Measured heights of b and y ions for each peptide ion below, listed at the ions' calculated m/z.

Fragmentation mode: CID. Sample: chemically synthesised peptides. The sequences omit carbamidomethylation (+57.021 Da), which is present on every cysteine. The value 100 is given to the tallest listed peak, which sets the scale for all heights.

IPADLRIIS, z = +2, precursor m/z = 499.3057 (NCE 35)
(211.14 : 4) b2|(219.13 : 2) y2|(282.18 : 1) b3|(390.24 : 20) b7++|(397.21 : 3) b4|(442.76 : 100) y8++|(446.78 : 34) b8++|(488.32 : 2) y4|(601.40 : 7) y5|(666.39 : 2) b6|
(716.43 : 6) y6|(779.48 : 6) b7|(787.47 : 16) y7|(884.52 : 9) y8

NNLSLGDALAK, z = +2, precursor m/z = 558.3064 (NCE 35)
(218.15 : 4) y2|(229.09 : 24) b2|(331.23 : 3) y3|(342.18 : 44) b3|(402.27 : 4) y4|(429.21 : 12) b4|(444.26 : 5) y9++|(501.28 : 4) y10++|(517.30 : 6) y5|(542.29 : 6) b5|
(574.32 : 55) y6|(599.31 : 2) b6|(687.40 : 34) y7|(714.34 : 2) b7|(774.44 : 100) y8|(785.38 : 1) b8|(887.52 : 39) y9|(898.46 : 5) b9|(969.50 : 5) b10

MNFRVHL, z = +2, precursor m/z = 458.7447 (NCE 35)
(246.09 : 24) b2|(269.16 : 10) y2|(336.20 : 2) y5++|(368.23 : 8) y3|(393.16 : 100) b3|(524.33 : 7) y4|(549.26 : 6) b4|(648.33 : 15) b5|(671.40 : 21) y5|(785.39 : 20) b6

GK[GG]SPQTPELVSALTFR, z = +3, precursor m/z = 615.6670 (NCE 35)
(242.63 : 1) b4++|(268.66 : 1) y4++|(300.17 : 13) b2|(322.19 : 16) y2|(347.70 : 2) y6++|(357.18 : 5) b6++|(387.20 : 23) b3|(397.23 : 5) y7++|(405.71 : 1) b7++|(423.24 : 42) y3|
(453.77 : 1) y8++|(470.23 : 3) b8++|(484.25 : 4) b4|(518.30 : 19) y9++|(526.77 : 18) b9++|(536.32 : 51) y4|(566.82 : 100) y10++|(576.31 : 58) b10++|(607.36 : 25) y5|(655.34 : 31) b12++|
(681.37 : 2) y12++|(694.39 : 72) y6|(711.88 : 27) b13++|(713.36 : 32) b6|(729.90 : 16) y13++|(762.41 : 27) b14++|(773.42 : 24) y14++|(793.46 : 22) y7|(810.41 : 11) b7|(835.94 : 3) b15++|
(894.49 : 1) y15++|(906.54 : 4) y8|(939.45 : 3) b8|(1035.58 : 2) y9|(1052.54 : 3) b9|(1132.64 : 4) y10|(1151.61 : 2) b10

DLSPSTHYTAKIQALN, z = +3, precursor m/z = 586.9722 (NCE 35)
(229.12 : 10) b2|(316.15 : 8) b3|(317.18 : 3) y3|(501.73 : 1) b9++|(511.29 : 9) y9++|(537.25 : 5) b10++|(558.32 : 2) y5|(657.84 : 2) b12++|(673.86 : 2) y12++|(722.38 : 93) y13++|
(757.46 : 17) y7|(765.90 : 75) y14++|(813.93 : 100) b15++|(1073.49 : 2) b10

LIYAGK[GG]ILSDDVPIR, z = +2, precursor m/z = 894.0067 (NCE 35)
(385.26 : 100) y3|(390.24 : 11) b3|(401.21 : 1) y7++|(437.26 : 1) b7++|(457.75 : 1) y8++|(461.28 : 5) b4|(484.32 : 64) y4|(514.29 : 4) y9++|(518.30 : 6) b5|(537.32 : 3) b9++|
(599.35 : 27) y5|(635.36 : 5) y10++|(652.35 : 4) b11++|(663.87 : 10) y11++|(699.39 : 29) y12++|(701.88 : 4) b12++|(714.38 : 28) y6|(750.41 : 5) b13++|(760.44 : 52) b6|(780.92 : 63) y13++|
(801.41 : 88) y7|(837.46 : 35) y14++|(873.52 : 41) b7|(914.49 : 70) y8|(986.60 : 48) b8|(1027.58 : 50) y9|(1073.64 : 17) b9|(1188.66 : 13) b10|(1269.72 : 12) y10|(1303.69 : 30) b11|
(1326.74 : 34) y11|(1397.77 : 14) y12|(1402.76 : 73) b12|(1499.81 : 2) b13|(1560.84 : 5) y13|(1612.89 : 10) b14

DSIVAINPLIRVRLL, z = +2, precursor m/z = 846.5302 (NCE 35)
(316.15 : 2) b3|(401.29 : 1) y3|(415.22 : 2) b4|(486.26 : 3) b5|(490.34 : 2) y8++|(500.36 : 3) y4|(547.36 : 2) y9++|(599.34 : 1) b6|(603.91 : 2) y10++|(639.42 : 5) y11++|
(656.46 : 1) y5|(688.96 : 3) y12++|(724.44 : 18) b13++|(745.50 : 2) y13++|(780.98 : 7) b14++|(789.02 : 100) y14++|(979.68 : 5) y8|(1093.72 : 3) y9|(1192.70 : 2) b11|(1206.80 : 2) y10|
(1277.84 : 2) y11

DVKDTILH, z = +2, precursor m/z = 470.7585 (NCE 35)
(156.08 : 21) y1|(215.10 : 4) b2|(269.16 : 7) y2|(343.20 : 2) b3|(363.71 : 52) y6++|(382.24 : 2) y3|(393.22 : 1) b7++|(413.25 : 100) y7++|(458.22 : 8) b4|(483.29 : 6) y4|
(559.27 : 1) b5|(598.32 : 30) y5|(672.36 : 5) b6|(726.41 : 21) y6|(785.44 : 19) b7

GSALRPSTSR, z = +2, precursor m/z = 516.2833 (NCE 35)
(175.12 : 13) y1|(216.10 : 4) b3|(262.15 : 3) y2|(274.15 : 2) y5++|(329.18 : 7) b4|(352.20 : 3) y6++|(363.20 : 2) y3|(385.71 : 1) b8++|(408.74 : 6) y7++|(429.23 : 3) b9++|
(444.26 : 7) y8++|(450.23 : 8) y4|(485.28 : 42) b5|(487.77 : 7) y9++|(547.28 : 100) y5|(669.37 : 6) b7|(703.38 : 1) y6|(770.42 : 7) b8|(857.45 : 16) b9

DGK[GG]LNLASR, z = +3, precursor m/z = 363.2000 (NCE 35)
(167.10 : 2) y3++|(173.06 : 3) b2|(175.12 : 4) y1|(208.10 : 1) b3++|(223.64 : 11) y4++|(262.15 : 42) y2|(264.64 : 4) b4++|(280.66 : 12) y5++|(321.66 : 19) b5++|(333.19 : 100) y3|
(337.20 : 14) y6++|(378.21 : 27) b6++|(413.72 : 12) b7++|(415.19 : 9) b3|(446.27 : 25) y4|(457.24 : 3) b8++|(458.27 : 8) y7++|(486.78 : 30) y8++|(528.28 : 10) b4|(560.32 : 5) y5|
(642.32 : 10) b5|(755.40 : 2) b6

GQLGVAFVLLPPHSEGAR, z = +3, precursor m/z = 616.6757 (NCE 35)
(186.09 : 3) b2|(299.17 : 4) b3|(328.66 : 6) y6++|(377.19 : 2) y7++|(425.71 : 100) y8++|(455.26 : 5) b5|(482.25 : 15) y9++|(519.25 : 2) y5|(526.30 : 3) b6|(538.80 : 6) y10++|
(588.33 : 6) y11++|(656.31 : 2) y6|(661.86 : 10) y12++|(673.37 : 3) b7|(697.38 : 23) y13++|(746.92 : 4) y14++|(753.36 : 2) y7|(772.44 : 3) b8|(773.42 : 2) b15++|(775.43 : 39) y15++|
(831.97 : 37) y16++|(850.42 : 6) y8|(885.52 : 5) b9|(998.60 : 33) b10|(1076.58 : 2) y10

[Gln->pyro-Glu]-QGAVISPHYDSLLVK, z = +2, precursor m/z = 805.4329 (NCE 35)
(246.18 : 2) y2|(339.17 : 25) b4|(359.27 : 3) y3|(452.25 : 10) b5|(472.35 : 1) y4|(487.77 : 32) y8++|(536.30 : 21) y9++|(539.28 : 13) b6|(559.38 : 14) y5|(579.81 : 16) y10++|
(636.34 : 16) b7|(674.41 : 10) y6|(682.85 : 1) b13++|(685.89 : 4) y12++|(721.41 : 2) y13++|(773.39 : 12) b8|(837.47 : 16) y7|(936.46 : 6) b9|(974.53 : 14) y8|(1051.48 : 14) b10|
(1071.58 : 100) y9|(1138.52 : 4) b11|(1158.62 : 81) y10|(1251.60 : 11) b12|(1271.70 : 11) y11|(1364.68 : 16) b13|(1463.75 : 13) b14

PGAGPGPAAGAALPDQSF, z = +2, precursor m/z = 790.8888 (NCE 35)
(593.26 : 82) y5|(605.30 : 3) b8|(676.34 : 9) b9|(706.34 : 28) y6|(733.36 : 3) b10|(777.38 : 6) y7|(804.40 : 5) b11|(848.41 : 2) y8|(875.44 : 26) b12|(905.44 : 8) y9|
(976.47 : 4) y10|(988.52 : 100) b13|(1047.51 : 1) y11|(1085.57 : 1) b14|(1144.56 : 1) y12|(1200.60 : 1) b15|(1201.58 : 1) y13|(1298.64 : 1) y14|(1328.66 : 3) b16|(1355.66 : 2) y15

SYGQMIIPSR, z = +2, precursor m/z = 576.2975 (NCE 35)
(175.12 : 2) y1|(251.10 : 9) b2|(262.15 : 4) y2|(308.12 : 2) b3|(359.20 : 100) y3|(422.74 : 3) y7++|(436.18 : 11) b4|(451.25 : 4) y8++|(472.29 : 56) y4|(532.78 : 6) y9++|
(567.22 : 53) b5|(585.37 : 23) y5|(680.31 : 34) b6|(716.41 : 25) y6|(793.39 : 50) b7|(844.47 : 2) y7|(890.44 : 6) b8|(901.49 : 25) y8|(977.48 : 2) b9